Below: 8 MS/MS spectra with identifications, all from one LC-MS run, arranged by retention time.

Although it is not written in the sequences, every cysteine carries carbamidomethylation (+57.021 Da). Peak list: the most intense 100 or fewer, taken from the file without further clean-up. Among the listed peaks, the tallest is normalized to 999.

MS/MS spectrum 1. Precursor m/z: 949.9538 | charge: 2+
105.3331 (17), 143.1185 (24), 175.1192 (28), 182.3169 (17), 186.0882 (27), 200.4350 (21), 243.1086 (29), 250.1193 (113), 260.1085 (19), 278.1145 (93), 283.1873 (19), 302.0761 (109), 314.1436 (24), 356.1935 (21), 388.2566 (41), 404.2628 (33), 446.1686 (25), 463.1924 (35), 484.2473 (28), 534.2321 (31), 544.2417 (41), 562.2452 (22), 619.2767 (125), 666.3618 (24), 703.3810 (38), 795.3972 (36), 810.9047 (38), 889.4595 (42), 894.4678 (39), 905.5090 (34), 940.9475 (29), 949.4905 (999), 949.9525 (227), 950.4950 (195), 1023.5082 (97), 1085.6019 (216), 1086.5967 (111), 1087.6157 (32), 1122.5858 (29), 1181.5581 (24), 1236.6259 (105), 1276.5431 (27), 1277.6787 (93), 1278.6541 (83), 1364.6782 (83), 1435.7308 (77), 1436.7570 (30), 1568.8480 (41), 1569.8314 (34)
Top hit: NYGQAQNVEVEFDKTR picked at isotope +1
Confidence: near certain
Calculated monoisotopic mass: 1896.8966 Da; Intensity explained: 27%; Bonds covered: 11 of 15; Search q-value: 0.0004; Protein match: Transcription termination/antitermination protein NusA (nusA, A0A3Q8CSX9); Protein positions: 38-53
Peak identities:
ion	m/z
y(1)	175.1192
y(3)	404.2628
y(5)	666.3618
y(6)	795.3972
y(7)	894.4678
y(8)	1023.5082
y(9)	1122.5858
y(10)	1236.6259
y(11)	1364.6782
y(12)	1435.7308
y(14) 2+	810.9047
b(2)	278.1145
b(4)	463.1924
b(5)	534.2321
b(2)-H2O	260.1085
b(4)-NH3	446.1686
a(2)	250.1193
precursor-NH3 2+	940.9475
internal-GQ	186.0882
internal-QN	243.1086

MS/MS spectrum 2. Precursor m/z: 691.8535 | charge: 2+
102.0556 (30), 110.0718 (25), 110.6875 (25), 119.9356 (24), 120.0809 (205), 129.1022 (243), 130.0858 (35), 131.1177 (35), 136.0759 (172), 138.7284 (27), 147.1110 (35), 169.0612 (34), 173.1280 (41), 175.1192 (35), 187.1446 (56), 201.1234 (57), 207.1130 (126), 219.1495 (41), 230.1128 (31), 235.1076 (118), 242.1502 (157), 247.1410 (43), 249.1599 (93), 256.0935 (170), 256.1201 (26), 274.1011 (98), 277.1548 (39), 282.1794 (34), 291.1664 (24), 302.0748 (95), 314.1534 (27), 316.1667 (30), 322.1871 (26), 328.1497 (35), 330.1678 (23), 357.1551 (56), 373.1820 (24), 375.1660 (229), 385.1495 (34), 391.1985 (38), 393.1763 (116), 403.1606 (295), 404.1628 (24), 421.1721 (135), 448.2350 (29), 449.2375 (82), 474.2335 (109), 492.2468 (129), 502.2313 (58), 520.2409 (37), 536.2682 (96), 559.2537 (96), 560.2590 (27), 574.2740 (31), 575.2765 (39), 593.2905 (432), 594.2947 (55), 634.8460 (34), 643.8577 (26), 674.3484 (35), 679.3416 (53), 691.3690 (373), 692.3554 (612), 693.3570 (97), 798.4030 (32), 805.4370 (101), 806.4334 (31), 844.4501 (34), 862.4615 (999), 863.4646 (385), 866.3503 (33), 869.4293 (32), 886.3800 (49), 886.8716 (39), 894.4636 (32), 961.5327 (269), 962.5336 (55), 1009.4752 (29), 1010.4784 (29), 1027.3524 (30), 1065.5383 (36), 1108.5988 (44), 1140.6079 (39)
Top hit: EGSFVGIVGSTGSGK picked at isotope +1
Confidence: near certain
Calculated monoisotopic mass: 1380.6885 Da; Intensity explained: 59%; Bonds covered: 9 of 14; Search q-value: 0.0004; Protein match: Multidrug ABC transporter ATP-binding protein (BSQ49_08875, A0A3S6QRD2); Protein positions: 356-370
Peak identities:
ion	m/z
y(1)	147.1110
y(3)	291.1664
y(5)	449.2375
y(6)	536.2682
y(7)	593.2905
y(9)	805.4370
y(10)	862.4615
y(11)	961.5327
y(12)	1108.5988
b(3)	274.1011
b(4)	421.1721
b(5)	520.2409
y(1)-H2O	129.1022
y(1)-NH3	130.0858
y(7)-H2O	575.2765
y(8)-H2O	674.3484
y(10)-H2O	844.4501
b(2)-H2O	169.0612
b(3)-H2O	256.0935
b(4)-H2O	403.1606
b(5)-H2O	502.2313
b(6)-H2O	559.2537
a(1)	102.0556
a(4)	393.1763
a(5)	492.2468
internal-SF-CO	207.1130
internal-SF	235.1076
internal-GSFV	391.1985
immonium F	120.0809
b(4)-H2O 13C	404.1628
b(6)-H2O 13C	560.2590
y(7) 13C	594.2947
y(9) 13C	806.4334
y(10) 13C	863.4646
y(11) 13C	962.5336

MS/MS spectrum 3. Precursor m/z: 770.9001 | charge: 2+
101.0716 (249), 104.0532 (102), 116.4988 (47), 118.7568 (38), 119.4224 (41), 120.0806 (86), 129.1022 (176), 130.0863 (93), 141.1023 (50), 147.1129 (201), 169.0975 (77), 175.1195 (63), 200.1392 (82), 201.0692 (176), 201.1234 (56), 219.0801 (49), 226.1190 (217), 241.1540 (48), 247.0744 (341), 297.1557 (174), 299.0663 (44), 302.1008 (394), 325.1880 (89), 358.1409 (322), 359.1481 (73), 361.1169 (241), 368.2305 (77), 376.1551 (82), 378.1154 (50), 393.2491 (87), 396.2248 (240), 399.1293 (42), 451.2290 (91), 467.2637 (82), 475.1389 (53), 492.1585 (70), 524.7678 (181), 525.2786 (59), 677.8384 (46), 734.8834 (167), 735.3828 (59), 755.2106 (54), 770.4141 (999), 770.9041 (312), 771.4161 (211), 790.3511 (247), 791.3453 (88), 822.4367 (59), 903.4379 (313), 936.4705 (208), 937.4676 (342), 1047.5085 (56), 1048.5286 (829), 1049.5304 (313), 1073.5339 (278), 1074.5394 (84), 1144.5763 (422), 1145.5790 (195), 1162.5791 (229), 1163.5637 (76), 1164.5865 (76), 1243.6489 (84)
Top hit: APQVAGIIHSDFER picked at isotope +1
Confidence: near certain
Calculated monoisotopic mass: 1538.7841 Da; Intensity explained: 31%; Bonds covered: 9 of 13; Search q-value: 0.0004
Peak identities:
ion	m/z
y(1)	175.1195
y(3)	451.2290
y(6)	790.3511
y(7)	903.4379
y(9)	1073.5339
y(10)	1144.5763
y(11)	1243.6489
y(13) 2+	734.8834
b(2)	169.0975
b(3)	297.1557
b(4)	396.2248
b(5)	467.2637
y(12)-NH3 2+	677.8384
a(2)	141.1023
a(4)	368.2305
internal-PQV	325.1880
immonium Q	101.0716
immonium F	120.0806
y(13) 2+ 13C	735.3828
y(9) 13C	1074.5394
y(10) 13C	1145.5790

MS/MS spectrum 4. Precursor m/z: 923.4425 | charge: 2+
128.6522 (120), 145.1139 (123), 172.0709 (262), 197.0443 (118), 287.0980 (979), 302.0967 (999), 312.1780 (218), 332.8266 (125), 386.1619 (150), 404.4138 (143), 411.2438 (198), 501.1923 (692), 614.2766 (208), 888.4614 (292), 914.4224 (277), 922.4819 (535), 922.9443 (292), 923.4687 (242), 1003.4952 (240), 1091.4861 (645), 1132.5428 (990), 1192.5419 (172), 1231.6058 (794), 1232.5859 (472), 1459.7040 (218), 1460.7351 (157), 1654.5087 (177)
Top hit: NGDVDIVEDNYSLVHR picked at isotope +1
Confidence: near certain
Calculated monoisotopic mass: 1843.8701 Da; Intensity explained: 59%; Bonds covered: 10 of 15; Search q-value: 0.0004; Protein match: Oxidoreductase (BSQ49_00865, A0A3Q8CJH6); Protein positions: 168-183
Peak identities:
ion	m/z
y(2)	312.1780
y(3)	411.2438
y(7)	888.4614
y(8)	1003.4952
y(9)	1132.5428
y(10)	1231.6058
y(12)	1459.7040
b(2)	172.0709
b(3)	287.0980
b(4)	386.1619
b(5)	501.1923
b(6)	614.2766
precursor-NH3 2+	914.4224
precursor 2+	922.9443

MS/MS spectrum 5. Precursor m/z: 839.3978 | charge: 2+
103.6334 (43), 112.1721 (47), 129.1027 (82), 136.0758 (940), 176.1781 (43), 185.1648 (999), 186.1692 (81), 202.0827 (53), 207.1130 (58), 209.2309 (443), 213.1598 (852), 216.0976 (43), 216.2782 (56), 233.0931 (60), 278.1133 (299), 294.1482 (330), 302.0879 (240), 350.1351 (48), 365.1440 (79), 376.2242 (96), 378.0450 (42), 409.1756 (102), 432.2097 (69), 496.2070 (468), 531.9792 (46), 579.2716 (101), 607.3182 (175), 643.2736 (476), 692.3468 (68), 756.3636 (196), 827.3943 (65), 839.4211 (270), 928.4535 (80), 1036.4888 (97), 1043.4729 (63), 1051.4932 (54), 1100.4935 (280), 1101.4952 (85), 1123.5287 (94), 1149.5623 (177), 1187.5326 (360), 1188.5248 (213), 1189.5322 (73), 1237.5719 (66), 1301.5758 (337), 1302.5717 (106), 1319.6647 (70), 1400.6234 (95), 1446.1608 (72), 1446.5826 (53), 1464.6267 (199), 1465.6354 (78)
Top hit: VLYNSGDTALFSDM(ox)K picked at isotope +1
Confidence: near certain
Calculated monoisotopic mass: 1675.7763 Da; Intensity explained: 74%; Bonds covered: 12 of 14; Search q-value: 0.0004; Protein match: UPF0173 metal-dependent hydrolase BSQ49_03660 (BSQ49_03660, A0A3Q8CK01); Protein positions: 137-151
Peak identities:
ion	m/z
y(2)	294.1482
y(3)	409.1756
y(4)	496.2070
y(5)	643.2736
y(6)	756.3636
y(7)	827.3943
y(8)	928.4535
y(9)	1043.4729
y(10)	1100.4935
y(11)	1187.5326
y(12)	1301.5758
y(13)	1464.6267
b(2)	213.1598
b(3)	376.2242
y(1)-H2O	129.1027
y(4)-CH4SO	432.2097
y(10)-CH4SO	1036.4888
y(11)-CH4SO	1123.5287
y(12)-CH4SO	1237.5719
a(2)	185.1648
internal-NS	202.0827
internal-YN	278.1133
internal-FSD	350.1351
internal-YNS	365.1440
immonium Y	136.0758
a(2) 13C	186.1692
y(10) 13C	1101.4952
y(12) 13C	1302.5717
y(13) 13C	1465.6354

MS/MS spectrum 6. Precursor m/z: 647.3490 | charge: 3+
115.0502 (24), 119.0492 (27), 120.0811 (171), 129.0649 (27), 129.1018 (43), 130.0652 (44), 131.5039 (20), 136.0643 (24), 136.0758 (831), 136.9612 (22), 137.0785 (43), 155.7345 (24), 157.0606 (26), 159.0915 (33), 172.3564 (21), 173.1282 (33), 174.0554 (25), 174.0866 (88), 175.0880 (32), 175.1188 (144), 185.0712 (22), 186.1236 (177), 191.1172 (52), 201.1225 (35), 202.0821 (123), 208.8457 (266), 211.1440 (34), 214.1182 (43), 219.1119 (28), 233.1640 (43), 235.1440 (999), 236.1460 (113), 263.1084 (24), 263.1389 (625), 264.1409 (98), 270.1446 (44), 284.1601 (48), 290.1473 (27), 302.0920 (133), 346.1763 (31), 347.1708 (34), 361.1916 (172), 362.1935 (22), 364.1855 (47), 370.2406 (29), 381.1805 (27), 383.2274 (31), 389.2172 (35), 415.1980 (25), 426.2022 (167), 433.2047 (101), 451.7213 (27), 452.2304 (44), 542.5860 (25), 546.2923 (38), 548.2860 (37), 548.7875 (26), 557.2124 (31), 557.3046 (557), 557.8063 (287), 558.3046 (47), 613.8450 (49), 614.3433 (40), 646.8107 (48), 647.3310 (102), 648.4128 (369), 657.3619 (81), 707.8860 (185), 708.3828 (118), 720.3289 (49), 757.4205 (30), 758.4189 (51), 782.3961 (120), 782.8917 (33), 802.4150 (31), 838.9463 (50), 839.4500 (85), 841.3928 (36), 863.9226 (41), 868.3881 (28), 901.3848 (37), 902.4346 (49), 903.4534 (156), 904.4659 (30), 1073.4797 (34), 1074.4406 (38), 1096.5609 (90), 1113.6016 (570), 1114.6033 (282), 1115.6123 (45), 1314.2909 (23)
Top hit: YVYVTSLPLTNNGKVDR picked at isotope +1
Confidence: near certain
Calculated monoisotopic mass: 1938.0211 Da; Intensity explained: 63%; Bonds covered: 10 of 16; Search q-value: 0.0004; Protein match: D-alanine--D-alanyl carrier protein ligase (dltA, A0A3S6QSW9); Protein positions: 499-515
Peak identities:
ion	m/z
y(1)	175.1188
y(2)	290.1473
y(3)	389.2172
y(7)	802.4150
y(10)	1113.6016
y(10) 2+	557.3046
y(11) 2+	613.8450
y(12) 2+	657.3619
y(13) 2+	707.8860
y(14) 2+	757.4205
y(15) 2+	838.9463
b(2)	263.1389
b(3)	426.2022
a(2)	235.1440
internal-VT-CO	173.1282
internal-GK	186.1236
internal-VT	201.1225
internal-LP	211.1440
internal-YVT-H2O	346.1763
internal-YVT	364.1855
immonium Y	136.0758
immonium Y 13C	137.0785
a(2) 13C	236.1460
b(2) 13C	264.1409
y(10) 2+ 13C	557.8063
y(10) 2+ 13C2	558.3046
y(11) 2+ 13C	614.3433
y(13) 2+ 13C	708.3828
y(15) 2+ 13C	839.4500
y(10) 13C	1114.6033
y(10) 13C2	1115.6123

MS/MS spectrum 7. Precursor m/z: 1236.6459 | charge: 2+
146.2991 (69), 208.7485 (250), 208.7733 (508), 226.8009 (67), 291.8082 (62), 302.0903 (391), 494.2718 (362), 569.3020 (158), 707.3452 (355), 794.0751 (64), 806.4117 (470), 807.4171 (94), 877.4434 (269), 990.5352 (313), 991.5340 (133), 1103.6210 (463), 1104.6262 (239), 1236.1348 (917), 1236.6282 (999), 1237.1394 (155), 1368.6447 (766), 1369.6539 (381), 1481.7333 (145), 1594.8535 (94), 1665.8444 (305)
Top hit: ALANEAHVAIIPGVSFGTGGDGYVR picked at isotope +1
Confidence: very likely
Calculated monoisotopic mass: 2470.2605 Da; Intensity explained: 79%; Bonds covered: 6 of 24; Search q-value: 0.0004; Protein match: Aminotransferase (BSQ49_04260, A0A3S6QNF0); Protein positions: 339-363
Peak identities:
ion	m/z
y(4)	494.2718
y(14)	1368.6447
y(15)	1481.7333
y(17)	1665.8444
b(7)	707.3452
b(8)	806.4117
b(9)	877.4434
b(10)	990.5352
b(11)	1103.6210
precursor 2+	1236.1348
b(8) 13C	807.4171
b(10) 13C	991.5340
b(11) 13C	1104.6262
precursor 2+ 13C	1236.6282
precursor 2+ 13C2	1237.1394
y(14) 13C	1369.6539

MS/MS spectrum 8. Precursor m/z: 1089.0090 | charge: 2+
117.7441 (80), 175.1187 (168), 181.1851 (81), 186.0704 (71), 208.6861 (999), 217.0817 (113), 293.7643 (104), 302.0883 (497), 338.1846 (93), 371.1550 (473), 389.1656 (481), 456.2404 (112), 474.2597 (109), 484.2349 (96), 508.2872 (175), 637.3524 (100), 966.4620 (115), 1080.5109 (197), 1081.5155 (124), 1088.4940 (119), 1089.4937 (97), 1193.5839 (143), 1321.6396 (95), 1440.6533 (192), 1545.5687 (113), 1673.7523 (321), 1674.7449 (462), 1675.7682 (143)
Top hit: ATDTISFDMLNNTNEGLYR picked at isotope +2
Confidence: very likely
Calculated monoisotopic mass: 2173.9950 Da; Intensity explained: 50%; Bonds covered: 8 of 18; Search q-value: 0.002; Protein match: Peptide ABC transporter substrate-binding protein (BSQ49_11180, A0A3S6QWT5); Protein positions: 52-70
Peak identities:
ion	m/z
y(1)	175.1187
y(2)	338.1846
y(4)	508.2872
y(8)	966.4620
y(9)	1080.5109
y(10)	1193.5839
y(14)	1673.7523
b(4)	389.1656
b(4)-H2O	371.1550
b(5)-H2O	484.2349
internal-TD	217.0817
y(9) 13C	1081.5155
y(14) 13C	1674.7449

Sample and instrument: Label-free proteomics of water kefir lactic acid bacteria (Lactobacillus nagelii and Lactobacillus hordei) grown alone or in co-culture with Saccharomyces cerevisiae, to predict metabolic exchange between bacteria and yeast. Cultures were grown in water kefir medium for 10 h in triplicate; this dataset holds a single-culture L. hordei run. Recorded for this sample: organism: Liquorilactobacillus hordei; strain: TMW 1.1822; material: whole culture cells; treatment: none (single culture); time: 10 hour; medium: water kefir medium. The proteins were cleaved with trypsin. Note that the data were acquired on Q Exactive HF with HCD fragmentation.